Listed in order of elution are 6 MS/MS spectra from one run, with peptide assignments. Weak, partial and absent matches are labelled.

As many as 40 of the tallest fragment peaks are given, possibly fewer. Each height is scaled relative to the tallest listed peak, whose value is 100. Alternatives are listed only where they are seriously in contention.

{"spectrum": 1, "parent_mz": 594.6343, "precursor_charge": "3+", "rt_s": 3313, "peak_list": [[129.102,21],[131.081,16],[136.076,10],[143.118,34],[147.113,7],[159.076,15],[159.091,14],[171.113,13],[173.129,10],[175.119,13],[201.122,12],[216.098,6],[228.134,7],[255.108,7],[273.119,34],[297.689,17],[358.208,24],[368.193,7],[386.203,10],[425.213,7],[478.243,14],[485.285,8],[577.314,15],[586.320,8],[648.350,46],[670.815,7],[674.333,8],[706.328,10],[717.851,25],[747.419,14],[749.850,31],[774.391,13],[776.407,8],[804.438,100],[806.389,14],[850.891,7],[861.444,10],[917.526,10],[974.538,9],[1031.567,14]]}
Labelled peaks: 175.119: y1 +R, 670.815: y11(2+), 706.328: y12(2+) +A, 749.850: y13(2+) +S, 806.389: y14(2+) +I, 171.113: b2 +GI, 674.333: y12-CH4SO(2+), 717.851: y13-CH4SO(2+), 774.391: y14-CH4SO(2+), 143.118: a2, 136.076: Imm-Y
Proposed peptides:
* GIISAADRLEAAEM[+15.9949]YR (prob. 0.90)
Intensity explained: 27%
Backbone bonds with an ion: 5 of 15
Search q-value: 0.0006
Source protein: Uridine 5'-monophosphate synthase (UMPS, P11172)
Apparently also in the isolation window: SAGGIGVAVSCIR (2+, m/z 595.32): 159.076: b2, 216.098: b3, 273.119: b4, 386.203: b5, 478.243: y4, 577.314: y5, 648.350: y6, 747.419: y7, 804.438: y8, 917.526: y9, 974.538: y10, 1031.567: y11

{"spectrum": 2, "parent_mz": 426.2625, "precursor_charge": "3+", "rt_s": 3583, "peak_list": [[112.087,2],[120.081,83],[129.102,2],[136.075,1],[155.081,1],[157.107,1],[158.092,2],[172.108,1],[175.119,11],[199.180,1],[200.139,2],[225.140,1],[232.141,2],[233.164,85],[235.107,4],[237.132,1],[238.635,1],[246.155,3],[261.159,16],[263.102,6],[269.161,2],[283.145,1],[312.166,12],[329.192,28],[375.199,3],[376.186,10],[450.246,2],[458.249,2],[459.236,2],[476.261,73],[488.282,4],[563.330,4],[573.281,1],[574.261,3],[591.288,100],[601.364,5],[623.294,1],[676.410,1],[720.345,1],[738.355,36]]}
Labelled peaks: 175.119: y1 +R, 246.155: y2 +A, 375.199: y3 +E, 488.282: y4 +I, 601.364: y5 +L, 237.132: b2 +VH, 450.246: b4 +VN, 563.330: b5 +L, 676.410: b6 +L, 157.107: y1-H2O, 158.092: y1-NH3, 112.087: Imm-R-NH3
Proposed peptides:
* VHVNLLLIEAR (prob. 0.80)
* VHVNLLLLEAR (prob. 0.10)
The sequence fits with Ile and with Leu.

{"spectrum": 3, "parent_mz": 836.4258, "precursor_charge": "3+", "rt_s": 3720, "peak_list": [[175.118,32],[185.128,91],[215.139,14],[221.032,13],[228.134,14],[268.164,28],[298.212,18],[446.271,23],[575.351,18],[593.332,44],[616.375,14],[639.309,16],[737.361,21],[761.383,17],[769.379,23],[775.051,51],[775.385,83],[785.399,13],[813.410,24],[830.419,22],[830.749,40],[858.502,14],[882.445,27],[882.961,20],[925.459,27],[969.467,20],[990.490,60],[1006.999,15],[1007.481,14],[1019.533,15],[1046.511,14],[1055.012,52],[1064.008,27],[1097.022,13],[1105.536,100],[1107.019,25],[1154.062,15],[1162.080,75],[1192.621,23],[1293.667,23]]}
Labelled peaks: 175.118: y1 +R, 639.309: y5, 761.383: y12(2+), 882.445: y14(2+) +NK, 990.490: y16(2+) +SE, 1055.012: y17(2+) +E, 1105.536: y18(2+) +T, 737.361: y18(3+), 1162.080: y19(2+) +L, 775.051: y19(3+), 185.128: b2 +AI, 298.212: b3 +L, 1097.022: y18-NH3(2+), 830.419: prec-H2O(3+), 830.749: prec-NH3(3+), 215.139: internal LT, 775.385: y19(3+) M+1
Proposed peptides:
* AILTESENKLRDLQQEAETYR (prob. 0.90)
Intensity explained: 61%
Backbone bonds with an ion: 8 of 20
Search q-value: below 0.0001
Source protein: Golgin subfamily A member 4 (GOLGA4, Q13439)

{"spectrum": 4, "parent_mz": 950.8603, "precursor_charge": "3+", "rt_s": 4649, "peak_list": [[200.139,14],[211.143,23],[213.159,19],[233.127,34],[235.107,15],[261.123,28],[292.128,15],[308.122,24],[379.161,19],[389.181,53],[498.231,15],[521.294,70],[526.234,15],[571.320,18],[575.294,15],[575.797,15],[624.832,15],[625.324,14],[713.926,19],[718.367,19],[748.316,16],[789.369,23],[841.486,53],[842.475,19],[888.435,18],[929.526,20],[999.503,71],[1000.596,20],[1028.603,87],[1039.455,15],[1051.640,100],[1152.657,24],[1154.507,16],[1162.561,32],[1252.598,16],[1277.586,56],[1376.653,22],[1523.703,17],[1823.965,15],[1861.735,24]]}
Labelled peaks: 841.486: y9, 1051.640: y11 +PL, 1152.657: y12 +T, 521.294: b5, 929.526: b9, 1028.603: b10 +V
Proposed peptides:
* RGHAVPPTLVPLMNGSATPLPTALGLGGR (prob. 0.60)
* anything else (prob. 0.40)

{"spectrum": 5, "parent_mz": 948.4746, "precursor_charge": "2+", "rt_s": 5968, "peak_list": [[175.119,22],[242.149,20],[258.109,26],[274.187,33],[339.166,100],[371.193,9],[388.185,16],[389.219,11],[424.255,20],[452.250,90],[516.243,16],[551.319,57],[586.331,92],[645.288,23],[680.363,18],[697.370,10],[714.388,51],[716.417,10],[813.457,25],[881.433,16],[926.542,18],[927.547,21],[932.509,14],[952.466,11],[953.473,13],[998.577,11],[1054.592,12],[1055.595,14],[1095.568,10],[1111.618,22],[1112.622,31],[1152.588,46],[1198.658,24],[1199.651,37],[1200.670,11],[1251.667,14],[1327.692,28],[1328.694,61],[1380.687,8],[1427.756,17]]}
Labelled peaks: 175.119: y1 +R, 274.187: y2 +V, 389.219: y3 +D, 716.417: y6 +TIL, 932.509: y8 +TD, 1095.568: y9 +Y, 1152.588: y10 +G, 1251.667: y11 +V, 1380.687: y12 +E, 388.185: b3 +[-17.0265]-QYL, 516.243: b4 +Q, 645.288: b5 +E, 813.457: y7-H2O, 371.193: internal LQE
Proposed peptides:
* [-17.0265]-QYLQEVGYTDTILDVR (prob. 0.99)
Intensity explained: 24%
Backbone bonds with an ion: 10 of 15
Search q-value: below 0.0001
Source protein: Striatin-3 (STRN3, Q13033)

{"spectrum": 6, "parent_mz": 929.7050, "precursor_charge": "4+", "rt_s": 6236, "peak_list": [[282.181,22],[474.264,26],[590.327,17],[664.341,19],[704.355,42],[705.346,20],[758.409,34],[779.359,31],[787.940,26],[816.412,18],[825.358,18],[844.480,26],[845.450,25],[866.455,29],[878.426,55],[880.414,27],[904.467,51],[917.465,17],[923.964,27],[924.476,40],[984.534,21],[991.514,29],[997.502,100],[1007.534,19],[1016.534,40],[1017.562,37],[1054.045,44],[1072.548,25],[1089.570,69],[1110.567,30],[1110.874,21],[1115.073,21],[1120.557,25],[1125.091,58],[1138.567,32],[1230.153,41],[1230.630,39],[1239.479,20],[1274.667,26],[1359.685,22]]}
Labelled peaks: 474.264: y4, 704.355: y6 +TE, 904.467: y8 +SI, 1017.562: y9 +I, 866.455: y15(2+), 923.964: y16(2+) +D, 997.502: y17(2+) +F, 1054.045: y18(2+) +I, 1089.570: y19(2+) +A, 1125.091: y20(2+) +A, 1230.153: y22(2+) +PI, 825.358: b8, 1239.479: b12-H2O, 282.181: internal PIA
Proposed peptides:
* SSSFSDTLEESSPIAAIFDTENLEKISITEGIER (prob. 0.90)
Intensity explained: 45%
Backbone bonds with an ion: 12 of 33
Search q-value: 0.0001
Source protein: Desmoplakin (DSP, P15924)

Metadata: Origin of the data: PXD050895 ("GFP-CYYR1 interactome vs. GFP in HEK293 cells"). Biological source: Homo sapiens. Conditions of this sample: strain: HEK293; material: cell lysate; extract: GFP-Trap affinity pull-down. Digestion: trypsin. MS instrument: Q Exactive HF-X | fragmentation: HCD.